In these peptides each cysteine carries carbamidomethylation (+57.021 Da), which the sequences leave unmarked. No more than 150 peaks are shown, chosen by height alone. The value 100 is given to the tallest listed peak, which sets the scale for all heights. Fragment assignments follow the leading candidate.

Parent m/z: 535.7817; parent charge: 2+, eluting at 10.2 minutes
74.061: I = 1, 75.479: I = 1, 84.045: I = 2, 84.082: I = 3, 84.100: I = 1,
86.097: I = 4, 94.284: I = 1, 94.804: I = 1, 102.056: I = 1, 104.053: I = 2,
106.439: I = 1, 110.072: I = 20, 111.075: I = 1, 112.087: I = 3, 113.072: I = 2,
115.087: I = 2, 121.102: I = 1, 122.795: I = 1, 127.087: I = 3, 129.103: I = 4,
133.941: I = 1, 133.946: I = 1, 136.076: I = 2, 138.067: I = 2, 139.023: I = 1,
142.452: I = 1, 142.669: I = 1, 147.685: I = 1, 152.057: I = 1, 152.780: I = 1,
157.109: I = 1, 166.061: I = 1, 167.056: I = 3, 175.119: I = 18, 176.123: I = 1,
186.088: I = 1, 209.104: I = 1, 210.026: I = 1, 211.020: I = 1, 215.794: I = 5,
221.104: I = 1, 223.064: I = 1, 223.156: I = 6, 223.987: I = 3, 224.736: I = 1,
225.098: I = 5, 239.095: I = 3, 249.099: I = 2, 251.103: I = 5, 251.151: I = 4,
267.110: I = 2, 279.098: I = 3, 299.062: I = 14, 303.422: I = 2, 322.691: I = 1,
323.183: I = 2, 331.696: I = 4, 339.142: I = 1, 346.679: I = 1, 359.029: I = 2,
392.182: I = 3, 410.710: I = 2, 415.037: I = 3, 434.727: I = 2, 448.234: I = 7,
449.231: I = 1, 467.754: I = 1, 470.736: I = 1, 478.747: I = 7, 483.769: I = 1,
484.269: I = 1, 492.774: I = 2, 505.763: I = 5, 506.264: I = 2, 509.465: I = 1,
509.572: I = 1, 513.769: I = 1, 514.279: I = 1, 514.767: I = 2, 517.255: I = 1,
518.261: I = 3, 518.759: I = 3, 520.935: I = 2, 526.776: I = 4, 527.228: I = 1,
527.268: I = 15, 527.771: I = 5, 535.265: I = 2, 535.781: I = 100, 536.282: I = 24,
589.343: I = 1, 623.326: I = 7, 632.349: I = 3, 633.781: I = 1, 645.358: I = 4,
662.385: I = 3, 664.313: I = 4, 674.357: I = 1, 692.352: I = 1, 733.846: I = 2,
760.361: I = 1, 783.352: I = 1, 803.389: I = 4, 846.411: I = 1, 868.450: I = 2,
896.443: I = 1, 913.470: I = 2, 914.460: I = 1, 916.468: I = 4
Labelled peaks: [(175.119, "y1"), (448.234, "y3"), (664.313, "y5"), (410.710, "y6++"), (251.151, "b2"), (623.326, "b5"), (783.352, "b6"), (392.182, "b6++"), (896.443, "b7"), (157.109, "y1-H2O"), (803.389, "y6-NH3"), (916.468, "y7-NH3"), (223.156, "a2"), (868.450, "a7"), (526.776, "prec-H2O++"), (527.268, "prec-NH3++"), (535.781, "prec++"), (74.061, "immonium T"), (86.097, "immonium L/I"), (110.072, "immonium H"), (112.087, "immonium R-NH3"), (111.075, "immonium H 13C"), (176.123, "y1 13C"), (527.771, "prec-NH3++ 13C"), (536.282, "prec++ 13C")]
Suggested sequence: HLRTDCIR, 0.90
Mods: only the fixed ones
Formula: C43H75N17O13S
Precursor error: +3.5 ppm
Share of listed intensity explained: 58%
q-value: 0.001
Neutral mass: 1069.549 Da

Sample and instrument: The sample was obtained from Candidatus Nitrospira inopinata. Proteins were cut into peptides with trypsin. The mass spectrometer used was Q Exactive HF, with HCD as the fragmentation method.